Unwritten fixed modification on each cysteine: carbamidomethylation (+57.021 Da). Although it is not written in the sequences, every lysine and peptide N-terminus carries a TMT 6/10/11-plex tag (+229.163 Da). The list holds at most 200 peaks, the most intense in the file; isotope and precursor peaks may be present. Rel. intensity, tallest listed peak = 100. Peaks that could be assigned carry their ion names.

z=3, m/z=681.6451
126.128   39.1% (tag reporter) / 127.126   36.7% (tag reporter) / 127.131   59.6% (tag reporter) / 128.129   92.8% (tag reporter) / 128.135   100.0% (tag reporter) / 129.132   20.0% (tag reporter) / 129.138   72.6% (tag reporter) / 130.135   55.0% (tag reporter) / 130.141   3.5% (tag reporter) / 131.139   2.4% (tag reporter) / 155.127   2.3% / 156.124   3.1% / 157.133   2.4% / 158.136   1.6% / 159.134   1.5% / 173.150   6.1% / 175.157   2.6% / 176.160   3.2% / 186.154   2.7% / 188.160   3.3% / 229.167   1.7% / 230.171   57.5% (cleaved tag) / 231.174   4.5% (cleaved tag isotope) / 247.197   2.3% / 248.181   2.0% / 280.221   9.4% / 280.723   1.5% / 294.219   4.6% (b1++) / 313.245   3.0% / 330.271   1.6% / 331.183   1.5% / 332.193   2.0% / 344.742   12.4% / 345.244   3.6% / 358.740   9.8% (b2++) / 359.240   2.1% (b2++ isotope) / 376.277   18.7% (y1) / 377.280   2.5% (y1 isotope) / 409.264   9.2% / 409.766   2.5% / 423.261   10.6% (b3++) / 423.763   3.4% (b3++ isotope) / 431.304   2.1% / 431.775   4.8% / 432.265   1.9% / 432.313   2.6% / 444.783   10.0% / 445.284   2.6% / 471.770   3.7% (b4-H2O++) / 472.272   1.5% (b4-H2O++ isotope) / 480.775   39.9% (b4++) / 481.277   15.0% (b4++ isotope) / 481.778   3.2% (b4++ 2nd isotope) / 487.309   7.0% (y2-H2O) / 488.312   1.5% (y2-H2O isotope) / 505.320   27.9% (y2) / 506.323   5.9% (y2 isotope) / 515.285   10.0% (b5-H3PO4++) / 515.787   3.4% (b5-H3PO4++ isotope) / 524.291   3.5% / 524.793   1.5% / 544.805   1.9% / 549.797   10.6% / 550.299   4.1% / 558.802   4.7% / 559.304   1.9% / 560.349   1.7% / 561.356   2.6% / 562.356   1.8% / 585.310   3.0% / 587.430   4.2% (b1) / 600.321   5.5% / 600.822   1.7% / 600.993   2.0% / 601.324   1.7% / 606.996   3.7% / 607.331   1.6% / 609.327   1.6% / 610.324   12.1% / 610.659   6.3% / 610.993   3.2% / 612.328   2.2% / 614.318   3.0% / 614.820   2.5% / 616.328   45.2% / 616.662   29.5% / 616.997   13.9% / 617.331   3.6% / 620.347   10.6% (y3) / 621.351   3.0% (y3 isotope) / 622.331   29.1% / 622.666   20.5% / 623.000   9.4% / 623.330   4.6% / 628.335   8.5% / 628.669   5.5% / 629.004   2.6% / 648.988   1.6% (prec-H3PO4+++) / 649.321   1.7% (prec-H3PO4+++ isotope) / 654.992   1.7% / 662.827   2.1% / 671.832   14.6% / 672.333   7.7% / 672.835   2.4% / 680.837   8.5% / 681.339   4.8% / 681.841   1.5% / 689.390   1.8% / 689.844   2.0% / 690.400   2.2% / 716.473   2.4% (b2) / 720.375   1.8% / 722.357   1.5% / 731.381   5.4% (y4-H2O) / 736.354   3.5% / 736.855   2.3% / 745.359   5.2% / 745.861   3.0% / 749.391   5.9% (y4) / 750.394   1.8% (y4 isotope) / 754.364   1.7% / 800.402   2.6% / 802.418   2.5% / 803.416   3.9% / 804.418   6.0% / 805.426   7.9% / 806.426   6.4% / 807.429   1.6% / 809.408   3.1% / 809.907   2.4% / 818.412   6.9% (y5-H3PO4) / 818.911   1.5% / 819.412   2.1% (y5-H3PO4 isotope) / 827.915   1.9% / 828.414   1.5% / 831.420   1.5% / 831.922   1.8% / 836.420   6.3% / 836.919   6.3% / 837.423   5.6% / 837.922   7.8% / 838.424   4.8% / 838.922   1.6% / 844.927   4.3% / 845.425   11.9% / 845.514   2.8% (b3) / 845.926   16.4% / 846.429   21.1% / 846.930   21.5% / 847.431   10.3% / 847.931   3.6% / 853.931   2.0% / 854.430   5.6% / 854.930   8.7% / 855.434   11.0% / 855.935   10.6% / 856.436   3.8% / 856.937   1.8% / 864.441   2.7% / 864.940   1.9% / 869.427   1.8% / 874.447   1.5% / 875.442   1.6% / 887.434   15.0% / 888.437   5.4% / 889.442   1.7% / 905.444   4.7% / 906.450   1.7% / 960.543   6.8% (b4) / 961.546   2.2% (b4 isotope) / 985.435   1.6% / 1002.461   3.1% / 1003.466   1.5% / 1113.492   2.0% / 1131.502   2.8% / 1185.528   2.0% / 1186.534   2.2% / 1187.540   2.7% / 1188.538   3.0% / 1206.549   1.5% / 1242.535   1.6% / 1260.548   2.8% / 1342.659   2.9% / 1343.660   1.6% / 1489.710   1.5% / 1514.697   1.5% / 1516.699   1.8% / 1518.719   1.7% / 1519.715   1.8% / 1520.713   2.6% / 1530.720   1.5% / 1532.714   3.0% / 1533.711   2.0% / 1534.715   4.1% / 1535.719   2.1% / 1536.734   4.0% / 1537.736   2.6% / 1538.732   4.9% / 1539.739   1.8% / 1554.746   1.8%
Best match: KEEDS[Phospho]S[Phospho]EDEK
Estimated confidence: 99%
Molecular formula: C70[13C]12H136N15[15N]3O37P2
Monoisotopic mass: 2041.9103 Da
Matched intensity: 51%
Bond coverage: 8 of 9
Neutral mass: 2041.913 Da
Residues whose order the peaks leave open: none

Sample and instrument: Sample origin: Mus musculus. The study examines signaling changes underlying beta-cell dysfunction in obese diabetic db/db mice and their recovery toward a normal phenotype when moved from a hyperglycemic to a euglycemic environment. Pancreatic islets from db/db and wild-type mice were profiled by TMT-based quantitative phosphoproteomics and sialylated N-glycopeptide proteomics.